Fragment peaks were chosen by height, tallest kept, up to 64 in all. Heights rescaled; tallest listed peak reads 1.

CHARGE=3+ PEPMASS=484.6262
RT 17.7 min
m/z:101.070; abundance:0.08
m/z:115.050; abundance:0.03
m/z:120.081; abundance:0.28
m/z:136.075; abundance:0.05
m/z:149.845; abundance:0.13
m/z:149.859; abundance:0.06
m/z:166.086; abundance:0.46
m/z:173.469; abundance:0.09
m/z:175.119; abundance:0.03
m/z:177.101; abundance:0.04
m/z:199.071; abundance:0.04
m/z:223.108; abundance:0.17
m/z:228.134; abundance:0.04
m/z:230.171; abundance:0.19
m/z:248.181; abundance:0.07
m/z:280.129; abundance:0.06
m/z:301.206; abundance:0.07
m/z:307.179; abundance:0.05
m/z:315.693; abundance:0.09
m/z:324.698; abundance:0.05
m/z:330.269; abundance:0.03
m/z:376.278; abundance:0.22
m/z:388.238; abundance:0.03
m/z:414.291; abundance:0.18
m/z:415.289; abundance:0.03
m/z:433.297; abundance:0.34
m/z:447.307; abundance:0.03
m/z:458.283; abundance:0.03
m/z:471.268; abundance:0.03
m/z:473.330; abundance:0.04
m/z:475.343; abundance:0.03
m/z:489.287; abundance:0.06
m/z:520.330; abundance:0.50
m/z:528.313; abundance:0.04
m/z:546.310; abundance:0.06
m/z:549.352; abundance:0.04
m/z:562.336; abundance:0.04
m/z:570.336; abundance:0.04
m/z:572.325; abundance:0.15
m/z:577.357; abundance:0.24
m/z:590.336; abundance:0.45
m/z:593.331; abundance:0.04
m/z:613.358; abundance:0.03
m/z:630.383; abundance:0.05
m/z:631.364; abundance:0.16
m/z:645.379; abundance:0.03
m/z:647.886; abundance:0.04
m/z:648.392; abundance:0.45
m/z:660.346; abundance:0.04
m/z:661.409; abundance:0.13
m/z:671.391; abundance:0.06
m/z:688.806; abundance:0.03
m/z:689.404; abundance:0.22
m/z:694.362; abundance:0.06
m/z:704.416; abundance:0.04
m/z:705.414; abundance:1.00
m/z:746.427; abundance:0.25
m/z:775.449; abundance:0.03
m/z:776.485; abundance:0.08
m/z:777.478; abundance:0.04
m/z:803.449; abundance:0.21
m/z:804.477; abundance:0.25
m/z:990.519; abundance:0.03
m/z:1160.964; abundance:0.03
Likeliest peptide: (tmt)-ALYAGVQSGK(tmt)
Est. probability: 99%
Lower-ranked matches: -
Mods: a TMT 6/10/11-plex tag on the N-terminus and a TMT 6/10/11-plex tag on K10 | Precursor error: +1.2 ppm | Intensity explained: 51% | Bond coverage: 9 of 9 | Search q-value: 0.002 | Neutral mass: 1450.857 Da
Assignments:
m/z:101.070; abundance:0.08; assignment:immonium Q
m/z:115.050; abundance:0.03; assignment:?
m/z:120.081; abundance:0.28; assignment:?
m/z:136.075; abundance:0.05; assignment:immonium Y
m/z:149.845; abundance:0.13; assignment:?
m/z:149.859; abundance:0.06; assignment:?
m/z:166.086; abundance:0.46; assignment:?
m/z:173.469; abundance:0.09; assignment:?
m/z:175.119; abundance:0.03; assignment:?
m/z:177.101; abundance:0.04; assignment:?
m/z:199.071; abundance:0.04; assignment:?
m/z:223.108; abundance:0.17; assignment:?
m/z:228.134; abundance:0.04; assignment:int VQ
m/z:230.171; abundance:0.19; assignment:cleaved tag
m/z:248.181; abundance:0.07; assignment:?
m/z:280.129; abundance:0.06; assignment:?
m/z:301.206; abundance:0.07; assignment:b1+
m/z:307.179; abundance:0.05; assignment:?
m/z:315.693; abundance:0.09; assignment:y4-H2O++
m/z:324.698; abundance:0.05; assignment:y4++
m/z:330.269; abundance:0.03; assignment:?
m/z:376.278; abundance:0.22; assignment:y1+
m/z:388.238; abundance:0.03; assignment:?
m/z:414.291; abundance:0.18; assignment:b2+
m/z:415.289; abundance:0.03; assignment:y2-H2O+
m/z:433.297; abundance:0.34; assignment:y2+
m/z:447.307; abundance:0.03; assignment:?
m/z:458.283; abundance:0.03; assignment:?
m/z:471.268; abundance:0.03; assignment:?
m/z:473.330; abundance:0.04; assignment:?
m/z:475.343; abundance:0.03; assignment:?
m/z:489.287; abundance:0.06; assignment:?
m/z:520.330; abundance:0.50; assignment:y3+
m/z:528.313; abundance:0.04; assignment:?
m/z:546.310; abundance:0.06; assignment:?
m/z:549.352; abundance:0.04; assignment:?
m/z:562.336; abundance:0.04; assignment:?
m/z:570.336; abundance:0.04; assignment:?
m/z:572.325; abundance:0.15; assignment:?
m/z:577.357; abundance:0.24; assignment:b3+
m/z:590.336; abundance:0.45; assignment:?
m/z:593.331; abundance:0.04; assignment:?
m/z:613.358; abundance:0.03; assignment:?
m/z:630.383; abundance:0.05; assignment:b4-H2O+
m/z:631.364; abundance:0.16; assignment:y4-NH3+
m/z:645.379; abundance:0.03; assignment:?
m/z:647.886; abundance:0.04; assignment:?
m/z:648.392; abundance:0.45; assignment:b4+
m/z:660.346; abundance:0.04; assignment:?
m/z:661.409; abundance:0.13; assignment:?
m/z:671.391; abundance:0.06; assignment:?
m/z:688.806; abundance:0.03; assignment:?
m/z:689.404; abundance:0.22; assignment:?
m/z:694.362; abundance:0.06; assignment:?
m/z:704.416; abundance:0.04; assignment:?
m/z:705.414; abundance:1.00; assignment:b5+
m/z:746.427; abundance:0.25; assignment:?
m/z:775.449; abundance:0.03; assignment:?
m/z:776.485; abundance:0.08; assignment:a6+
m/z:777.478; abundance:0.04; assignment:?
m/z:803.449; abundance:0.21; assignment:?
m/z:804.477; abundance:0.25; assignment:b6+
m/z:990.519; abundance:0.03; assignment:?
m/z:1160.964; abundance:0.03; assignment:?

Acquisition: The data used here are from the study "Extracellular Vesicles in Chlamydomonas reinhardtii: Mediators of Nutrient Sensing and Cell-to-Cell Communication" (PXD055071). The sample comes from Chlamydomonas reinhardtii. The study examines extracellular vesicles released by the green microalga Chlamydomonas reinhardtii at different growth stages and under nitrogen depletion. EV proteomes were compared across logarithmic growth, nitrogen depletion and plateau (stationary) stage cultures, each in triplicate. Sample details: material: extracellular vesicles from culture medium. Proteins were proteolysed with trypsin. Spectra were acquired by HCD fragmentation; the instrument was Orbitrap Fusion.